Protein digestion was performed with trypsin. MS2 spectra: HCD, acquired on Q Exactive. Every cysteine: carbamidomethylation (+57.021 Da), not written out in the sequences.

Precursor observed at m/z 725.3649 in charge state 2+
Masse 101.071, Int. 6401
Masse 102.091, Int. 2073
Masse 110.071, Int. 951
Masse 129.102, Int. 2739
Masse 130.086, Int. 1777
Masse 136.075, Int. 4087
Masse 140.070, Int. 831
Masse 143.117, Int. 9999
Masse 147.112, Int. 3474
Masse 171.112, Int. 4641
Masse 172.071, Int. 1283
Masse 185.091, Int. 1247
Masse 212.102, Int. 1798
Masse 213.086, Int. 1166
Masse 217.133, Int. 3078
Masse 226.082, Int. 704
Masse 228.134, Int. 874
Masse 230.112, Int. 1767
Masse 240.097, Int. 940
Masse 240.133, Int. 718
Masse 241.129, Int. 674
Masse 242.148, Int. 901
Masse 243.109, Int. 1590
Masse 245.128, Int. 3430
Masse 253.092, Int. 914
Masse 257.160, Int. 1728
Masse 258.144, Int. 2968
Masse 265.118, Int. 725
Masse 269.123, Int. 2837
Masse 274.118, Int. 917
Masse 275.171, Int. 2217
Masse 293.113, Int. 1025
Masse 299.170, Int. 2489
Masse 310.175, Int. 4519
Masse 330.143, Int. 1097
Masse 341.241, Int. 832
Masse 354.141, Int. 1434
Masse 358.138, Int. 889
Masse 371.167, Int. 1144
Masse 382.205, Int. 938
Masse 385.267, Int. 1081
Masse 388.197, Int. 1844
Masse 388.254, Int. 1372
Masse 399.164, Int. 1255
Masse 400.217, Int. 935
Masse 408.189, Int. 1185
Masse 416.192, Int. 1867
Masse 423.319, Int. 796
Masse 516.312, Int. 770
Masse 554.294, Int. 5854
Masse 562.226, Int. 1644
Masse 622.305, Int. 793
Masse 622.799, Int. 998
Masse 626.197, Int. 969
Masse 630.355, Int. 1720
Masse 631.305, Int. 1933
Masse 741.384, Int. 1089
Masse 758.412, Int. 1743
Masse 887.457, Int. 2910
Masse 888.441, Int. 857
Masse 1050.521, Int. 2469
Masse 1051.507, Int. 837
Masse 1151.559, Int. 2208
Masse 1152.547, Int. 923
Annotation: y1+ (147.112), y2+ (275.171), y3+ (388.254), y4+ (516.312), y5+ (630.355), y6+ (758.412), y7+ (887.457), y8+ (1050.521), y9+ (1151.559), b2+ (171.112), b3+ (299.170), b4+ (400.217), y1-H2O+ (129.102), y1-NH3+ (130.086), y2-H2O+ (257.160), y2-NH3+ (258.144), y6-NH3+ (741.384), y10-H2O++ (631.305), b4-H2O+ (382.205), a2+ (143.117), int. QT-H2O (212.102), int. VQ (228.134), int. QT (230.112), int. QI (242.148), int. QN (243.109), int. TY (265.118), int. YE (293.113), int. QNQ (371.167), Imm-Q (101.071), Imm-Y (136.075)
Matches:
* AVQTYEQNQIQK (almost certain)
Elemental formula: C62H100N18O22
Theoretical neutral mass: 1448.7260 Da
Intensity explained: 58%
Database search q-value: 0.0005
Neutral mass: 1448.715 Da
Order not fixed by the main ion series: A1-V2